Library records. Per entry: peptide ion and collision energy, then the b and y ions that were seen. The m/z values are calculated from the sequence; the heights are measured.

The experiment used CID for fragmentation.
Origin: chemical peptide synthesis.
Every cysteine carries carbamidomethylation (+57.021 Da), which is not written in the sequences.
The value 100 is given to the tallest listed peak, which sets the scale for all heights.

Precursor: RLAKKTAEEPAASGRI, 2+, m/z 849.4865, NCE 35
<peaks>
(270.19,1%) b2;
(288.20,1%) y2;
(341.23,2%) b3;
(345.22,1%) y3;
(400.72,1%) y8++;
(432.26,2%) y4;
(469.32,5%) b4;
(500.76,1%) y10++;
(503.29,2%) y5;
(514.30,1%) b9++;
(574.33,1%) y6;
(597.42,8%) b5;
(598.34,2%) b11++;
(615.33,3%) y12++;
(633.86,4%) b12++;
(671.38,95%) y7;
(677.38,5%) b13++;
(679.38,2%) y13++;
(698.47,2%) b6;
(705.89,6%) b14++;
(714.89,3%) y14++;
(769.50,8%) b7;
(771.44,7%) y15++;
(783.94,91%) b15++;
(800.43,39%) y8;
(898.55,48%) b8;
(929.47,3%) y9;
(1000.51,13%) y10;
(1027.59,100%) b9;
(1101.55,15%) y11;
(1124.64,1%) b10;
(1195.68,8%) b11;
(1229.65,6%) y12;
(1266.72,6%) b12;
(1357.74,5%) y13;
(1410.77,3%) b14;
(1428.78,8%) y14;
(1541.86,10%) y15;
(1566.87,1%) b15
</peaks>

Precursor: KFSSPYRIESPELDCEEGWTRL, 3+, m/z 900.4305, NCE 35
<peaks>
(276.17,2%) b2;
(288.17,1%) y4++;
(288.20,1%) y2;
(363.20,1%) b3;
(381.20,1%) y6++;
(389.25,3%) y3;
(450.23,1%) b4;
(490.27,1%) b8++;
(525.74,1%) y8++;
(547.29,1%) b5;
(554.79,6%) b9++;
(575.33,3%) y4;
(583.25,1%) y9++;
(598.31,5%) b10++;
(632.35,18%) y5;
(639.79,2%) y10++;
(704.31,1%) y11++;
(710.35,1%) b6;
(711.36,11%) b12++;
(752.84,14%) y12++;
(761.39,16%) y6;
(767.90,12%) b13++;
(825.41,37%) b14++;
(860.88,2%) y14++;
(866.45,1%) b7;
(890.44,10%) y7;
(917.42,1%) y15++;
(969.95,9%) b16++;
(979.54,1%) b8;
(995.47,2%) y16++;
(1034.47,13%) b17++;
(1050.47,30%) y8;
(1062.98,3%) b18++;
(1077.00,1%) y17++;
(1108.58,6%) b9;
(1125.53,28%) y18++;
(1156.02,9%) b19++;
(1165.49,15%) y9;
(1169.04,18%) y19++;
(1195.61,6%) b10;
(1206.54,3%) b20++;
(1212.56,78%) y20++;
(1278.58,10%) y10;
(1284.59,2%) b21++;
(1286.09,100%) y21++;
(1292.66,1%) b11;
(1407.62,2%) y11;
(1421.71,2%) b12;
(1504.67,3%) y12;
(1534.79,1%) b13;
(1591.71,5%) y13;
(1649.82,1%) b14;
(1720.75,1%) y14;
(1809.85,1%) b15;
(1833.83,1%) y15;
(1989.93,1%) y16
</peaks>

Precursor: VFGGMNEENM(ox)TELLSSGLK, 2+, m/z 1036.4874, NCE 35
<peaks>
(317.22,10%) y3;
(361.19,3%) b4;
(404.25,23%) y4;
(474.27,1%) y9++;
(491.28,96%) y5;
(492.23,23%) b5;
(604.37,55%) y6;
(604.81,55%) y11++;
(606.27,7%) b6;
(669.33,7%) y12++;
(717.45,72%) y7;
(735.31,20%) b7;
(790.88,4%) y14++;
(846.49,54%) y8;
(864.36,14%) b8;
(913.42,100%) y17++;
(947.54,97%) y9;
(978.40,21%) b9;
(1094.58,20%) y10;
(1125.43,18%) b10;
(1208.62,55%) y11;
(1226.48,10%) b11;
(1337.66,44%) y12;
(1355.52,22%) b12;
(1466.70,18%) y13;
(1468.61,17%) b13;
(1580.75,26%) y14;
(1581.69,62%) b14;
(1668.72,6%) b15;
(1711.79,5%) y15;
(1755.76,4%) b16;
(1768.81,3%) y16;
(1812.78,2%) b17;
(1825.83,10%) y17;
(1925.86,7%) b18
</peaks>

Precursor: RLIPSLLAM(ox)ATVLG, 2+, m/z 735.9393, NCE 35
<peaks>
(270.19,1%) b2;
(288.19,1%) y3;
(383.28,7%) b3;
(389.24,1%) y4;
(397.27,1%) b7++;
(432.79,1%) b8++;
(460.28,1%) y5;
(480.33,1%) b4;
(506.30,2%) b9++;
(541.82,2%) b10++;
(567.36,2%) b5;
(592.35,11%) b11++;
(607.31,2%) y6;
(641.88,46%) b12++;
(678.35,4%) y7;
(680.45,3%) b6;
(698.42,100%) b13++;
(791.43,1%) y8;
(793.53,5%) b7;
(864.57,3%) b8;
(904.52,1%) y9;
(991.55,1%) y10;
(1011.60,3%) b9;
(1082.64,2%) b10;
(1088.60,8%) y11;
(1183.69,4%) b11;
(1201.69,1%) y12;
(1282.76,5%) b12
</peaks>

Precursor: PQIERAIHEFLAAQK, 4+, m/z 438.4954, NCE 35
<peaks>
(138.09,1%) y2++;
(147.11,6%) y1;
(173.61,1%) y3++;
(209.13,3%) y4++;
(226.12,7%) b2;
(265.67,7%) y5++;
(275.17,4%) y2;
(312.68,1%) b5++;
(315.17,1%) y8+++;
(315.85,11%) b8+++;
(339.20,8%) b3;
(346.21,26%) y3;
(348.20,2%) b6++;
(352.87,15%) y9+++;
(358.86,56%) b9+++;
(376.55,1%) y10+++;
(403.72,3%) y7++;
(404.74,3%) b7++;
(407.88,100%) b10+++;
(417.25,95%) y4;
(428.58,10%) y11+++;
(445.58,11%) b11+++;
(468.25,2%) b4;
(469.26,17%) b12+++;
(471.59,4%) y12+++;
(473.27,52%) b8++;
(492.94,5%) b13+++;
(509.29,50%) y13+++;
(530.33,61%) y5;
(537.79,65%) b9++;
(551.97,43%) y14+++;
(564.31,2%) y10++;
(611.32,85%) b10++;
(624.35,1%) b5;
(642.36,1%) y11++;
(667.86,12%) b11++;
(677.40,19%) y6;
(695.38,2%) b6;
(703.38,31%) b12++;
(706.89,1%) y12++;
(738.90,18%) b13++;
(763.43,1%) y13++;
(802.93,1%) b14++;
(806.44,3%) y7;
(808.47,10%) b7;
(943.50,1%) y8;
(945.53,1%) b8;
(1056.58,1%) y9;
(1074.57,1%) b9
</peaks>

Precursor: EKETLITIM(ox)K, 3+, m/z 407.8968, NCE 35
<peaks>
(147.11,3%) y1;
(194.10,1%) b3++;
(204.12,1%) y3++;
(254.64,28%) y4++;
(258.14,2%) b2;
(294.15,6%) y2;
(301.16,8%) b5++;
(311.19,52%) y5++;
(357.71,24%) b6++;
(367.73,2%) y6++;
(387.19,3%) b3;
(407.23,1%) y3;
(408.23,1%) b7++;
(418.25,1%) y7++;
(464.77,1%) b8++;
(488.24,1%) b4;
(508.28,100%) y4;
(538.29,4%) b9++;
(546.82,1%) y9++;
(601.32,19%) b5;
(621.36,25%) y5;
(714.40,4%) b6;
(734.45,1%) y6;
(815.45,1%) b7;
(964.54,1%) y8
</peaks>

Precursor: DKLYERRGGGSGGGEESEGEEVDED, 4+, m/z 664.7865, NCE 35
<peaks>
(244.13,1%) b2;
(263.09,6%) y2;
(269.14,1%) b6+++;
(321.18,1%) b7+++;
(325.16,1%) b5++;
(340.19,1%) b8+++;
(357.21,1%) b3;
(359.19,1%) b9+++;
(378.11,11%) y3;
(378.20,11%) b10+++;
(403.21,1%) b6++;
(407.21,1%) b11+++;
(445.23,1%) b13+++;
(477.18,4%) y4;
(481.26,1%) b7++;
(507.25,13%) b15+++;
(509.78,1%) b8++;
(520.28,1%) b4;
(538.29,1%) b9++;
(566.80,2%) b10++;
(579.27,27%) b17+++;
(606.23,9%) y5;
(622.29,100%) b18+++;
(641.29,27%) b19+++;
(649.32,5%) b5;
(667.33,1%) b13++;
(684.31,36%) b20+++;
(695.84,1%) b14++;
(735.27,3%) y6;
(760.34,80%) b22+++;
(760.37,80%) b15++;
(792.29,21%) y7;
(798.69,59%) b23+++;
(805.42,1%) b6;
(824.89,9%) b16++;
(868.40,3%) b17++;
(921.33,5%) y8;
(926.36,1%) y19++;
(932.92,5%) b18++;
(961.44,1%) b19++;
(961.52,1%) b7;
(1004.41,1%) y20++;
(1008.36,6%) y9;
(1018.54,1%) b8;
(1025.96,1%) b20++;
(1090.48,4%) b21++;
(1137.41,1%) y10;
(1140.01,1%) b22++;
(1150.46,1%) y22++;
(1197.53,1%) b23++;
(1262.05,1%) b24++;
(1323.47,1%) y12;
(1437.51,1%) y14
</peaks>

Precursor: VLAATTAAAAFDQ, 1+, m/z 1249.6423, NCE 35
<peaks>
(355.23,1%) b4;
(409.17,1%) y3;
(456.28,1%) b5;
(480.21,1%) y4;
(551.25,2%) y5;
(557.33,1%) b6;
(622.28,8%) y6;
(628.37,4%) b7;
(693.32,5%) y7;
(699.40,15%) b8;
(770.44,35%) b9;
(794.37,5%) y8;
(841.48,47%) b10;
(895.42,5%) y9;
(966.45,4%) y10;
(988.55,63%) b11;
(1037.49,5%) y11;
(1103.57,100%) b12;
(1150.57,1%) y12
</peaks>

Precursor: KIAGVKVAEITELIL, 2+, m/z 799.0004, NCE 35
<peaks>
(242.19,1%) b2;
(245.19,1%) y2;
(313.22,1%) b3;
(348.74,1%) b7++;
(358.27,1%) y3;
(370.24,1%) b4;
(384.26,1%) b8++;
(448.78,1%) b9++;
(469.31,9%) b5;
(487.31,1%) y4;
(505.32,1%) b10++;
(588.36,1%) y5;
(597.41,3%) b6;
(614.38,1%) y11++;
(620.37,8%) b12++;
(676.91,55%) b13++;
(678.41,3%) y13++;
(696.48,5%) b7;
(701.44,1%) y6;
(733.45,100%) b14++;
(734.95,5%) y14++;
(767.51,5%) b8;
(830.49,1%) y7;
(896.56,4%) b9;
(901.52,1%) y8;
(1000.59,1%) y9;
(1009.64,8%) b10;
(1110.69,2%) b11;
(1128.69,1%) y10;
(1227.76,1%) y11;
(1239.73,3%) b12;
(1284.78,1%) y12;
(1352.81,3%) b13;
(1355.81,1%) y13;
(1465.90,1%) b14;
(1468.90,1%) y14
</peaks>

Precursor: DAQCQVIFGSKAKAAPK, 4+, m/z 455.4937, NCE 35
<peaks>
(147.11,1%) y1;
(158.10,1%) y3++;
(172.12,1%) y5+++;
(187.07,4%) b2;
(193.62,1%) y4++;
(238.49,1%) y7+++;
(244.17,1%) y2;
(257.67,1%) y5++;
(267.50,1%) y8+++;
(286.51,1%) y9+++;
(293.19,1%) y6++;
(315.13,1%) b3;
(315.20,1%) y3;
(335.53,7%) y10+++;
(357.24,1%) y7++;
(373.23,6%) y11+++;
(386.24,1%) y4;
(400.75,1%) y8++;
(406.25,2%) y12+++;
(429.26,15%) y9++;
(448.94,1%) y13+++;
(475.16,1%) b4;
(502.80,100%) y10++;
(514.33,1%) y5;
(525.94,1%) b15+++;
(558.29,1%) b16+++;
(559.34,13%) y11++;
(568.65,3%) y16+++;
(585.37,1%) y6;
(603.22,4%) b5;
(608.87,4%) y12++;
(617.80,2%) b11++;
(653.32,1%) b12++;
(702.29,11%) b6;
(713.47,1%) y7;
(717.36,1%) b13++;
(752.88,1%) b14++;
(752.92,1%) y14++;
(788.40,1%) b15++;
(800.50,1%) y8;
(815.37,2%) b7;
(852.47,1%) y16++;
(857.52,1%) y9;
(962.44,1%) b8;
(1004.59,1%) y10;
(1019.46,1%) b9;
(1117.67,1%) y11;
(1234.59,1%) b11;
(1305.63,1%) b12
</peaks>

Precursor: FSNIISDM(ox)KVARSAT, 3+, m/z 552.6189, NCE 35
<peaks>
(191.10,1%) y2;
(235.11,8%) b2;
(253.14,2%) y5++;
(278.13,2%) y3;
(349.15,8%) b3;
(434.24,18%) y4;
(440.24,46%) y8++;
(462.23,21%) b4;
(497.75,16%) y9++;
(505.27,10%) y5;
(526.76,14%) b9++;
(541.27,94%) y10++;
(575.32,6%) b5;
(576.29,4%) b10++;
(597.81,100%) y11++;
(604.34,8%) y6;
(654.35,21%) y12++;
(662.35,2%) b6;
(711.37,99%) y13++;
(732.44,4%) y7;
(733.38,4%) b13++;
(754.89,24%) y14++;
(768.90,35%) b14++;
(777.38,11%) b7;
(879.47,3%) y8;
(924.41,1%) b8;
(994.50,1%) y9;
(1052.51,1%) b9;
(1081.53,1%) y10;
(1194.61,1%) y11
</peaks>

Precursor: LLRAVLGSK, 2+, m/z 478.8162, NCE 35
<peaks>
(147.11,16%) y1;
(227.18,4%) b2;
(234.14,20%) y2;
(252.16,1%) y5++;
(277.19,1%) b5++;
(291.17,47%) y3;
(333.74,1%) b6++;
(365.73,8%) y7++;
(383.28,16%) b3;
(404.25,35%) y4;
(422.27,11%) y8++;
(454.31,12%) b4;
(503.32,6%) y5;
(553.38,54%) b5;
(574.36,20%) y6;
(666.47,100%) b6;
(723.49,77%) b7;
(730.46,17%) y7;
(810.52,97%) b8;
(843.54,2%) y8
</peaks>

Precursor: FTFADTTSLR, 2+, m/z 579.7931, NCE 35
<peaks>
(175.12,2%) y1;
(249.12,24%) b2;
(288.20,3%) y2;
(289.17,1%) y5++;
(346.68,1%) y6++;
(375.24,11%) y3;
(382.20,1%) y7++;
(396.19,5%) b3;
(455.74,35%) y8++;
(467.23,13%) b4;
(476.28,12%) y4;
(506.26,6%) y9++;
(577.33,1%) y5;
(582.26,1%) b5;
(683.30,5%) b6;
(692.36,54%) y6;
(763.39,46%) y7;
(784.35,3%) b7;
(871.38,1%) b8;
(910.46,100%) y8;
(984.47,2%) b9;
(1011.51,4%) y9
</peaks>